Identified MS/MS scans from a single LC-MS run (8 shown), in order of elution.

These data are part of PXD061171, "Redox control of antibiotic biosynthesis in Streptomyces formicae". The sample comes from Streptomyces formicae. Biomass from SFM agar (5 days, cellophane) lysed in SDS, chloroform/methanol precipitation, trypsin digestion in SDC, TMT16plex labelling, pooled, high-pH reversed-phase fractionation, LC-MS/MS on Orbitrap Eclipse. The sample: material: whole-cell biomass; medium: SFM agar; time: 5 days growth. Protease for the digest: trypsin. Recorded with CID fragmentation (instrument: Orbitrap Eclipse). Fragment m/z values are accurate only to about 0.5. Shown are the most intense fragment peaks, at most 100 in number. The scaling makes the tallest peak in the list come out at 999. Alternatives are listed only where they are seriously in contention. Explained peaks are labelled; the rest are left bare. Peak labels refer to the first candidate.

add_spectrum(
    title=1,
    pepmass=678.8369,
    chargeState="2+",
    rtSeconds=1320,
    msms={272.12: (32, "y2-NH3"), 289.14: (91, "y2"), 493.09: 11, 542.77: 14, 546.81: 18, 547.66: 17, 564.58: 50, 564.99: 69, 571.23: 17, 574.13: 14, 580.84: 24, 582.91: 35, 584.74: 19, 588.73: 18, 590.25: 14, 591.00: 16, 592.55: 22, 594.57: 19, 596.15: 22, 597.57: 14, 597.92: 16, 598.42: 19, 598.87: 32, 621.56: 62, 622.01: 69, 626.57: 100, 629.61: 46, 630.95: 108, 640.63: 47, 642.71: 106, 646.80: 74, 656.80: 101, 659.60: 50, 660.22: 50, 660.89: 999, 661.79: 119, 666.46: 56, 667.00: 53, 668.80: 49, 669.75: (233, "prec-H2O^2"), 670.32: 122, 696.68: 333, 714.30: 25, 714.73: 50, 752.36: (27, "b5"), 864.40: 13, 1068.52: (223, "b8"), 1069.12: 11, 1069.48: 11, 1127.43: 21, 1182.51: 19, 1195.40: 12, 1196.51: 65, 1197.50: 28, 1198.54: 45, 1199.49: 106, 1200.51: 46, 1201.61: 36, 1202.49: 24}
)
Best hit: [TMTpro]-STSTASNDNR (confidence 90%)
Molecular formula: C46[13C]7H90N16[15N]2O23 | Matched intensity: 15% | Source protein: Cytochrome bc1 complex cytochrome b subunit (KY5_2133c, A0A291Q5Z4) | Taxon: Streptomyces formicae | Measured neutral mass: 1355.659 Da | Residues whose order the peaks leave open: S1-A5, S6-D8, N9-R10

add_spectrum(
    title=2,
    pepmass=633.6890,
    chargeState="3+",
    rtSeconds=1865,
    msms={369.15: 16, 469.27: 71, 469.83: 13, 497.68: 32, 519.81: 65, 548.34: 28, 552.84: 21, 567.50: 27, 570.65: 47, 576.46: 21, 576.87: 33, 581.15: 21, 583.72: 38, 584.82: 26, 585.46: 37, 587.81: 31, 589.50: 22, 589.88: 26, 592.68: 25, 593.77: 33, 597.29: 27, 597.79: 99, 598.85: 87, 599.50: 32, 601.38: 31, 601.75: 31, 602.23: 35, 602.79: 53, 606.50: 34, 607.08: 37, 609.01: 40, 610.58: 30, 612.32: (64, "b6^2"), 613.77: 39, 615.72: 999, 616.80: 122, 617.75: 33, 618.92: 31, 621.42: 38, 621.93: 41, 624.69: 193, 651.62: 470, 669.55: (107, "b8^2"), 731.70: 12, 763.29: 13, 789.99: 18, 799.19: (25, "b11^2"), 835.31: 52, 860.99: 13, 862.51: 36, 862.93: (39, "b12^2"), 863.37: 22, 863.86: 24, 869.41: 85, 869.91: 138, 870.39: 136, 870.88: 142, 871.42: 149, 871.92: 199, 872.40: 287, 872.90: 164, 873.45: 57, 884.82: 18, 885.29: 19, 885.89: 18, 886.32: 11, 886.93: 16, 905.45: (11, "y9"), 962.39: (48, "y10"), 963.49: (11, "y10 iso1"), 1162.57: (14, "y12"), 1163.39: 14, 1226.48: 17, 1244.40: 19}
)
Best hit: [TMTpro]-K[TMTpro]AEGTQGGTSAQR (confidence 90%)
Molecular formula: C66[13C]14H137N21[15N]4O27 | Matched intensity: 6% | Source protein: GTP pyrophosphokinase (KY5_1297c, A0A291Q486) | Taxon: Streptomyces formicae | Measured neutral mass: 1898.045 Da | Residues whose order the peaks leave open: A2-E3, T5-Q6, T9-A11

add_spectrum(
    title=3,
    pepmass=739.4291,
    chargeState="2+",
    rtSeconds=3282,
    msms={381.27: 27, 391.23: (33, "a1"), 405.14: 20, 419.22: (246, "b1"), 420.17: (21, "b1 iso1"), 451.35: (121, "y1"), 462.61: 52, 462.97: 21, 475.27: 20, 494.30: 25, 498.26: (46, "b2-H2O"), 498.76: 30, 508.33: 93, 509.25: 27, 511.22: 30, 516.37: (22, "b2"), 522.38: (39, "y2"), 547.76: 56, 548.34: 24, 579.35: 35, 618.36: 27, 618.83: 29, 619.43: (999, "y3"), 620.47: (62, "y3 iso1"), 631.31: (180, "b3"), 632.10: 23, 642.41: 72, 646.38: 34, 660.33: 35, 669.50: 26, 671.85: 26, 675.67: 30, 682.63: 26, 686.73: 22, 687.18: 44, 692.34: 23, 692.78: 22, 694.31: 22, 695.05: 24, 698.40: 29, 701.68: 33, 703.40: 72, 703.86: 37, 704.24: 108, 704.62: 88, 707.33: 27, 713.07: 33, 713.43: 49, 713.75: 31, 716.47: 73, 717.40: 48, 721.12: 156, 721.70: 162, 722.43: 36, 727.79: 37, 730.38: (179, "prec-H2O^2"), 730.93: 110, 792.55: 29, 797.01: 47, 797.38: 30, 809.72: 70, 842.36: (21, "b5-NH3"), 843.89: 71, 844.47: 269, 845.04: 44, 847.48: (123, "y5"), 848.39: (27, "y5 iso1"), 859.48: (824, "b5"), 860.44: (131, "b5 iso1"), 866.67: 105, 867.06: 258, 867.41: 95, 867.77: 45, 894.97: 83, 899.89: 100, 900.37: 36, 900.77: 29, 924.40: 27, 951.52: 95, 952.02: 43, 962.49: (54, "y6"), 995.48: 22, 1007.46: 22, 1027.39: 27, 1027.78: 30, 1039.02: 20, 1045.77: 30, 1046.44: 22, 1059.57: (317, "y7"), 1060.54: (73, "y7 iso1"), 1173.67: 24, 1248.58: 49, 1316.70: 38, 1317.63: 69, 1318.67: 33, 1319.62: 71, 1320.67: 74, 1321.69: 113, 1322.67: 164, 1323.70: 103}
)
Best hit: [TMTpro]-NPDLDPAK[TMTpro] (confidence 99%)
Molecular formula: C53[13C]14H110N12[15N]4O20 | Matched intensity: 44% | Source protein: 3-ketoacyl-CoA thiolase (KY5_6198c, A0A291QI74) | Taxon: Streptomyces formicae | Measured neutral mass: 1476.844 Da | Residues whose order the peaks leave open: L4-D5

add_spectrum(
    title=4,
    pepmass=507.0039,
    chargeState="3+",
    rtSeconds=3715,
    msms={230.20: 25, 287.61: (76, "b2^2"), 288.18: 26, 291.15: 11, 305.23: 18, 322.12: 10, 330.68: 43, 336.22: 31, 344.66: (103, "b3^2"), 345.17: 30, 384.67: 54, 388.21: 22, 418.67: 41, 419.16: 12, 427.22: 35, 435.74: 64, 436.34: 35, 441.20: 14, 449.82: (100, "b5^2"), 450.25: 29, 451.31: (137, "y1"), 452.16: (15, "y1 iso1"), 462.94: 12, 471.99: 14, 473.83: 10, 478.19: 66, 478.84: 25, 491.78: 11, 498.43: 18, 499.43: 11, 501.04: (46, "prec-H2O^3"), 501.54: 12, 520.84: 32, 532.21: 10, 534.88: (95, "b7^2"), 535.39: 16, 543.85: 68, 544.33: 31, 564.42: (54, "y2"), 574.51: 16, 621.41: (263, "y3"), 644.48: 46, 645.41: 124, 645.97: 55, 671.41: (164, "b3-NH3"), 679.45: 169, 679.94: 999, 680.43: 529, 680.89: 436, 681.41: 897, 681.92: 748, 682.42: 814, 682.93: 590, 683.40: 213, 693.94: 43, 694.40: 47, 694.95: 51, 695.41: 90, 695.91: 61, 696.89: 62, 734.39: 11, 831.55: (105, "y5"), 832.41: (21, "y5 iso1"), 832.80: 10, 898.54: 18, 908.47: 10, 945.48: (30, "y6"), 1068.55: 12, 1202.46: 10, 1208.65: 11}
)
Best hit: [TMTpro]-IRNPIGIK[TMTpro] (confidence 90%)
Molecular formula: C57[13C]14H125N15[15N]4O16 | Matched intensity: 15% | Measured neutral mass: 1517.990 Da | Residues whose order the peaks leave open: I1-R2, P4-I5

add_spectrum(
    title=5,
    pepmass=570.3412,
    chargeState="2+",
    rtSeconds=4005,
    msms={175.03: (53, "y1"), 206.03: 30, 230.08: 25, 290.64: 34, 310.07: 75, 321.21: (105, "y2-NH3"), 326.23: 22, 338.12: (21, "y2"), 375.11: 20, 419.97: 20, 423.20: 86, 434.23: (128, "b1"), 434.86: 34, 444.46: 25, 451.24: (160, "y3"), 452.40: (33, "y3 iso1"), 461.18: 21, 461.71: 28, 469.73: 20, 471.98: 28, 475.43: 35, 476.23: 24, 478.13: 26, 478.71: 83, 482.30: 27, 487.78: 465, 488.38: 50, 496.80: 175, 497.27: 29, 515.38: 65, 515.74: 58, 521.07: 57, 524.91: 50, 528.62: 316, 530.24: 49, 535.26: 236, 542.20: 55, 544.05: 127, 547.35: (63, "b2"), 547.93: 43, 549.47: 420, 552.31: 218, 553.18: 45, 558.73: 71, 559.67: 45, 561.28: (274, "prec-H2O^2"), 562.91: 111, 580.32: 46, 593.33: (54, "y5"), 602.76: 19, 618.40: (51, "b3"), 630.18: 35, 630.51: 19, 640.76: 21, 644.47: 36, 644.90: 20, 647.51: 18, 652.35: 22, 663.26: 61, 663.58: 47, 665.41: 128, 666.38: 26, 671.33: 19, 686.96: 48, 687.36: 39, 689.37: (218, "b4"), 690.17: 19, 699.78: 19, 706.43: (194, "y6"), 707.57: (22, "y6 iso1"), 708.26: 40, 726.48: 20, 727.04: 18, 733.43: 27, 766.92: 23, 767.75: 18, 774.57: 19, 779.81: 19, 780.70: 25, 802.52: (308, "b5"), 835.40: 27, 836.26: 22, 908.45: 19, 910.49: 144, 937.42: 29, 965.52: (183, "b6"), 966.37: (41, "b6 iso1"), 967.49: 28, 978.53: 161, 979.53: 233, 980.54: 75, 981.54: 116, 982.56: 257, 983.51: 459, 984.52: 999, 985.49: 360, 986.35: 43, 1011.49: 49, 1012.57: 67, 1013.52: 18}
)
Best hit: [TMTpro]-ELAALYR (confidence 90%)
Molecular formula: C46[13C]7H87N11[15N]2O14 | Matched intensity: 21% | Source protein: Carrier domain-containing protein (KY5_2298c, A0A291Q723) | Taxon: Streptomyces formicae | Measured neutral mass: 1138.668 Da | Residues whose order the peaks leave open: none

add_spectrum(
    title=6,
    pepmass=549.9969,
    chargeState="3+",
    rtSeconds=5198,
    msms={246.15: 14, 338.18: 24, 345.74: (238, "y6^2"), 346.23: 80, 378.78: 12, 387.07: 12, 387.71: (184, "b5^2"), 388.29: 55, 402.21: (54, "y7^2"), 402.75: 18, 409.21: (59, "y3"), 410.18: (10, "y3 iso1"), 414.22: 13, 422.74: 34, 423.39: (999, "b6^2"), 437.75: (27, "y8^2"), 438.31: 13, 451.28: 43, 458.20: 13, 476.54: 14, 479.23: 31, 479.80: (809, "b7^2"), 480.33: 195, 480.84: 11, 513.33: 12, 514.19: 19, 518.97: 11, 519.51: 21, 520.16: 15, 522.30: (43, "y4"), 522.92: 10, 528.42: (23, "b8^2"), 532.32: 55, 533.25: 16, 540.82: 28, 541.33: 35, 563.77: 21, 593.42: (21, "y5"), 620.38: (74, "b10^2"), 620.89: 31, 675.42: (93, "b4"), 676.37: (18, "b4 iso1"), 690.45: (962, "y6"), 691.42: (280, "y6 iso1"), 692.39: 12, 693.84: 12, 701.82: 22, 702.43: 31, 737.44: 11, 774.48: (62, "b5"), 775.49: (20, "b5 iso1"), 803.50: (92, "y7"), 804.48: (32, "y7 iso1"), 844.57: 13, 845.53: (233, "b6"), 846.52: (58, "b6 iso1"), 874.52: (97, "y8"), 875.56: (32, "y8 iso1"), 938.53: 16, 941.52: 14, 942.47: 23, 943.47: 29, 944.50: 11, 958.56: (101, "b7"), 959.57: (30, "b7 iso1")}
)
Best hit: [TMTpro]-LEAGVALPALYAR (confidence 99%)
Molecular formula: C70[13C]7H127N17[15N]2O20 | Matched intensity: 82% | Source protein: Putative cytochrome P450 hydroxylase (KY5_3596, A0A291QAY8) | Taxon: Streptomyces formicae | Measured neutral mass: 1646.969 Da | Residues whose order the peaks leave open: L1-G4, Y11-R13

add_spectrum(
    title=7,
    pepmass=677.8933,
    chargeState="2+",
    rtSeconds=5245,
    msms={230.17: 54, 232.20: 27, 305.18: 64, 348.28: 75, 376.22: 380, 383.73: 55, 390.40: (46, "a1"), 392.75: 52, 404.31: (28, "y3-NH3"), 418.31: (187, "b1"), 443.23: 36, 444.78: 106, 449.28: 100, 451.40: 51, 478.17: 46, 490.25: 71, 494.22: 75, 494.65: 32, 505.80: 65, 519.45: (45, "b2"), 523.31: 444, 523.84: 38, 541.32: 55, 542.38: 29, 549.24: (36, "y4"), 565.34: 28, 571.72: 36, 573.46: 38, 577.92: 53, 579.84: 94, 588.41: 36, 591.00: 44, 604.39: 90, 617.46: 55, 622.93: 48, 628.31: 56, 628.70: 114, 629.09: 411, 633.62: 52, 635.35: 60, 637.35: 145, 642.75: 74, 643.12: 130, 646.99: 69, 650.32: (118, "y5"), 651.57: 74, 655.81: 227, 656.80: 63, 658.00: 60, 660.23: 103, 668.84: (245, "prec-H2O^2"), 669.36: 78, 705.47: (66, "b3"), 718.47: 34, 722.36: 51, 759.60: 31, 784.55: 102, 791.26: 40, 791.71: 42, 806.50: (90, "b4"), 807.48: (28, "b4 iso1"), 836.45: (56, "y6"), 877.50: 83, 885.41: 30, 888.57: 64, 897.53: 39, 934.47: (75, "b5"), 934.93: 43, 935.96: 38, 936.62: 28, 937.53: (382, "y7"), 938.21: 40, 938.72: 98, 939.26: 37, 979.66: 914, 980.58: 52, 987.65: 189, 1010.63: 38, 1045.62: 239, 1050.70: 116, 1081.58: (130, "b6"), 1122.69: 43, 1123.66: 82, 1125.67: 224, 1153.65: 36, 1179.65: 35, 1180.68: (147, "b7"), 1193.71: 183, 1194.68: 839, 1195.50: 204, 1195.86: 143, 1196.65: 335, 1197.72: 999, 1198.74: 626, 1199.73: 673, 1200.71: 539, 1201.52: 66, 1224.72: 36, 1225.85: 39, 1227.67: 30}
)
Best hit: [TMTpro]-LTWTQFVR (confidence 90%)
Molecular formula: C58[13C]7H100N14[15N]2O15 | Matched intensity: 13% | Source protein: Cation transporter (KY5_3189c, A0A291Q9N6) | Taxon: Streptomyces formicae | Measured neutral mass: 1353.772 Da | Residues whose order the peaks leave open: none

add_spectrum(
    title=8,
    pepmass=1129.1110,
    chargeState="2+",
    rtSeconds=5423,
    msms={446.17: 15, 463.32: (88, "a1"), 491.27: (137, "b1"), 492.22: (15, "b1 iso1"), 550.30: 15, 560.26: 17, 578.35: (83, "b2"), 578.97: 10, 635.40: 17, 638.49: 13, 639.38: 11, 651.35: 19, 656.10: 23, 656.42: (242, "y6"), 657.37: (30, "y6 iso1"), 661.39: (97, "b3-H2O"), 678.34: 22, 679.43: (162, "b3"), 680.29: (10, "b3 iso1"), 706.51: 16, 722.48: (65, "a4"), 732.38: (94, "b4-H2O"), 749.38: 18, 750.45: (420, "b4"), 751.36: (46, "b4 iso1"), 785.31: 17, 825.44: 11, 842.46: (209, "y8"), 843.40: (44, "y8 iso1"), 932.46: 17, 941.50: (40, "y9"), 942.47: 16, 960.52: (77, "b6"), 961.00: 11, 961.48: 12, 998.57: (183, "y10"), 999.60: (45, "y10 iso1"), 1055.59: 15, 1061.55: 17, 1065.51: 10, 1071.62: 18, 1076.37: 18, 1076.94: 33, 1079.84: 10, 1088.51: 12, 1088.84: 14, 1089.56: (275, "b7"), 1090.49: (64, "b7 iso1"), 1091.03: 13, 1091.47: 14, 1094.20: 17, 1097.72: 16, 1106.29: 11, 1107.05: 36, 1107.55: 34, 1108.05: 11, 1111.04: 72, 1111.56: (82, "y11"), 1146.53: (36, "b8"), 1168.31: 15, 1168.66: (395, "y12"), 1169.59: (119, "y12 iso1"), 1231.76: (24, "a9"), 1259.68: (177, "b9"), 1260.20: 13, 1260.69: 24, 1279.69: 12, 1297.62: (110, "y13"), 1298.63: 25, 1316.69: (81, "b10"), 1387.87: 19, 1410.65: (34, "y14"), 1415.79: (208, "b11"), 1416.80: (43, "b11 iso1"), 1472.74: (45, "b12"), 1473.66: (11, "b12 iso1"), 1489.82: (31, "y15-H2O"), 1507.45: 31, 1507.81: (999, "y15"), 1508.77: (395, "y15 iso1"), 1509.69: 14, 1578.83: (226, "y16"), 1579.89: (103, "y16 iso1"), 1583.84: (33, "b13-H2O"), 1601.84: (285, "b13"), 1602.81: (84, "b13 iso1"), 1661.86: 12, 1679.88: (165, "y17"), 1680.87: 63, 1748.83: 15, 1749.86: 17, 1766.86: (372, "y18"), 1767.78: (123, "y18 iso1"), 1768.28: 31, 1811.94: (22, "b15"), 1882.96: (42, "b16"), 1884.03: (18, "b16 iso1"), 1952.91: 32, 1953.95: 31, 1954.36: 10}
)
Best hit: [TMTpro]-WSTAPLEGLGVGEPLAAER (confidence 99%)
Molecular formula: C95[13C]7H162N24[15N]2O31 | Matched intensity: 87% | Source protein: Uncharacterized protein (KY5_5915, A0A291QHL0) | Taxon: Streptomyces formicae | Measured neutral mass: 2256.207 Da | Residues whose order the peaks leave open: P14-L15, A17-R19